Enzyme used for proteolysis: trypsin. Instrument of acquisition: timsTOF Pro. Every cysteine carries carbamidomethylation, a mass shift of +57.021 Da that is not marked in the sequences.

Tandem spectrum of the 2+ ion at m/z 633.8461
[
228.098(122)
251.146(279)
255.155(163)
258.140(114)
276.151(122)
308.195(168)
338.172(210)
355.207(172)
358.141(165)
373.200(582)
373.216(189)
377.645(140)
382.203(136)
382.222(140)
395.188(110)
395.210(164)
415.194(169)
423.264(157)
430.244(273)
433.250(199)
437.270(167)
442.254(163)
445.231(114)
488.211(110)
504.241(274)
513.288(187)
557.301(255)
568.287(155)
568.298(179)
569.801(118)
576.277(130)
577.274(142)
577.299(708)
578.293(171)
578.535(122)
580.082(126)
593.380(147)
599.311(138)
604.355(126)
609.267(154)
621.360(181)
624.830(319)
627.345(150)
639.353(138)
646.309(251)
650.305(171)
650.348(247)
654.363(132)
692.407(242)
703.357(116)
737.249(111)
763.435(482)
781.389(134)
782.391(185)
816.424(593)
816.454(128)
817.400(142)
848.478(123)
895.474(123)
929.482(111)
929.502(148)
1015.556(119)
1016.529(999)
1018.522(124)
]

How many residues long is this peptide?
The peptide is 12 residues long.

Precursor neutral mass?
1265.678 Da, obtained as 2 × (m/z − 1.00728).

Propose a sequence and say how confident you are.
LHSLGLAAMPEK - 0.90

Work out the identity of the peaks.
276.151 y2 +EK; 373.200 y3 +P; 504.241 y4 +M; 646.309 y6 +AA; 816.424 y8 +GL; 929.502 y9 +L; 1016.529 y10 +S; 577.299 y11++ +H; 251.146 b2 +LH; 338.172 b3 +S; 621.360 b6 +LGL; 692.407 b7 +A; 763.435 b8 +A; 382.222 b8++; 258.140 y2-H2O; 568.298 y11-H2O++; 433.250 b4-H2O; 373.216 b8-H2O++; 624.830 precursor-H2O++

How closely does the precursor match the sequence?
The mass error is -2.0 ppm, as the calculated m/z is 633.8474.